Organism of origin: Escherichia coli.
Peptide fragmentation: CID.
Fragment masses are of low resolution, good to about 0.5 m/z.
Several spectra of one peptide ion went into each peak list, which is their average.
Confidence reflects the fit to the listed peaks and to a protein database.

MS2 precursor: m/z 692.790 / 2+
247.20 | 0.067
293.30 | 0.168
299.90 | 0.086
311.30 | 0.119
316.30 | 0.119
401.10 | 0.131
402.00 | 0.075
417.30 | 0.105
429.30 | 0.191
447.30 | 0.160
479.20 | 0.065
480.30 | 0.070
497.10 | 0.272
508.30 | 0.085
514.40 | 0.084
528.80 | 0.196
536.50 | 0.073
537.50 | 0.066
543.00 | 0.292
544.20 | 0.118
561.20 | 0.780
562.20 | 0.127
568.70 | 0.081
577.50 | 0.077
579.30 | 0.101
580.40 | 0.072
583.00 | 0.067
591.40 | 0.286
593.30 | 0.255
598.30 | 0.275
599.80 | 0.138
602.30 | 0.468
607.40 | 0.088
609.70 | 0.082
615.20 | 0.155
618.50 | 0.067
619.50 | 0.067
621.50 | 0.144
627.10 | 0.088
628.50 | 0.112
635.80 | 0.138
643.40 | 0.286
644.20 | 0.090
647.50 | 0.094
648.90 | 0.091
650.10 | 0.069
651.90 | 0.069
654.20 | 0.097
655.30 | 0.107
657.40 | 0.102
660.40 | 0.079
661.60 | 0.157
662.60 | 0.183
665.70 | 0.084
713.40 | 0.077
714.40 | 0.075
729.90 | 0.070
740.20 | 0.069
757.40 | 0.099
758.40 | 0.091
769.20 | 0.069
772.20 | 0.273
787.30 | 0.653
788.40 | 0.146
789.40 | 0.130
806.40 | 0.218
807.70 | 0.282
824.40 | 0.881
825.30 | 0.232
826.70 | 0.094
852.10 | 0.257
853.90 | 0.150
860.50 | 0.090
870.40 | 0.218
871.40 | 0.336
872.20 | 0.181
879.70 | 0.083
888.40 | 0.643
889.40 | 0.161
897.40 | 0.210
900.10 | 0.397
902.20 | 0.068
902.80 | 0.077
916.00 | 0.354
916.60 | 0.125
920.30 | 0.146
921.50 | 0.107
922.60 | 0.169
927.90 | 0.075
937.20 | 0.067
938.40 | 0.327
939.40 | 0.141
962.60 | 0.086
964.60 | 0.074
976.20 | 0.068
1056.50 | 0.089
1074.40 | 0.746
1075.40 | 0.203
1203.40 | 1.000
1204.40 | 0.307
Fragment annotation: 497.10 (y3 +WEY) | 598.30 (y4 +T) | 824.40 (y6 +PE) | 938.40 (y7 +N) | 447.30 (b4) | 561.20 (b5 +N) | 787.30 (b7 +PE) | 888.40 (b8 +T) | 1074.40 (b9 +W) | 1203.40 (b10 +E) | 479.20 (y3-18) | 769.20 (b7-18) | 870.40 (b8-18) | 1056.50 (b9-18) | 562.20 (b5 M+1) | 788.40 (b7 M+1) | 825.30 (y6 M+1) | 889.40 (b8 M+1) | 939.40 (y7 M+1) | 1075.40 (b9 M+1) | 1204.40 (b10 M+1)
Peptide call: EM[Oxidation]GINPETWEY
Probability: 99%
Modified residues: oxidation on M2 | Molecular formula: C61H85N13O22S | Intensity explained: 41%